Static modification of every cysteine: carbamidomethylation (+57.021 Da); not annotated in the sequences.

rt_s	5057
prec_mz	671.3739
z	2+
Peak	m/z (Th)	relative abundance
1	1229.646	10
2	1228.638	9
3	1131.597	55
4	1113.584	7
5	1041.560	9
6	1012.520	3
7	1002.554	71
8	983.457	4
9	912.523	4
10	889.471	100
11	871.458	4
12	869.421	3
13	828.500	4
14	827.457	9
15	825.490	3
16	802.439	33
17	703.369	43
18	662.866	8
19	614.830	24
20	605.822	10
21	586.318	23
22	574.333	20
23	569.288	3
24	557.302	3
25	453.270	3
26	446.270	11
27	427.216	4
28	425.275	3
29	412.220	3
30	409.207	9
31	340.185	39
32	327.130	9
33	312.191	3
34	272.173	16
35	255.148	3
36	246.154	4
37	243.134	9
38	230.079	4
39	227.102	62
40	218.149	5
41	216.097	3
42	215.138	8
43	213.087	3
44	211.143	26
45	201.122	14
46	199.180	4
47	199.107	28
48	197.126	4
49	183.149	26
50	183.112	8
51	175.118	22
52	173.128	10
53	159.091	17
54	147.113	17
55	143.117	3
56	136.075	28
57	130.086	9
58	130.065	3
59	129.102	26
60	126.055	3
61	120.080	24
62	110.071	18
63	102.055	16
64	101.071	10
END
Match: LPELSVEQSIAR (firm)
Modifications: none
Formula: C58H100N16O20
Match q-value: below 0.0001
Protein match: HLCS (MEDL_61780, A0A8S3V5B8)
Location: 90-101
Residues whose order the peaks leave open: S9-I10
Peak assignments: 101.071 (imm(Q)); 102.055 (imm(E)); 173.128 (LS-CO internal); 175.118 (y1); 183.112 (LS-H2O internal); 183.149 (a2); 199.107 (PE-CO internal); 201.122 (LS internal); 211.143 (b2); 215.138 (EL-CO internal); 216.097 (QS internal); 227.102 (PE internal); 243.134 (EL internal); 246.154 (y2); 312.191 (a3); 340.185 (b3); 425.275 (a4); 427.216 (PELS internal); 446.270 (y4); 453.270 (b4); 557.302 (y5-NH3); 574.333 (y5); 605.822 (y11-H2O++); 614.830 (y11++); 703.369 (y6); 802.439 (y7); 871.458 (y8-H2O); 889.471 (y8); 1002.554 (y9); 1113.584 (y10-H2O); 1131.597 (y10); 1228.638 (y11); 1229.646 (y11 M+1)

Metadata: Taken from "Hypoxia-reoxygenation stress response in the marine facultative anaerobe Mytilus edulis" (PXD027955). Sample organism: Mytilus edulis. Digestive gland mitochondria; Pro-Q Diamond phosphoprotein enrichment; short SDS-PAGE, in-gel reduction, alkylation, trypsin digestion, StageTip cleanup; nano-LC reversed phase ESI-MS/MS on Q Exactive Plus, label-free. Experimental condition: material: digestive gland mitochondria; extract: phosphoprotein enrichment; treatment: hypoxia-reoxygenation (10 min anoxia, 15 min reoxygenation). Digestion protease: trypsin.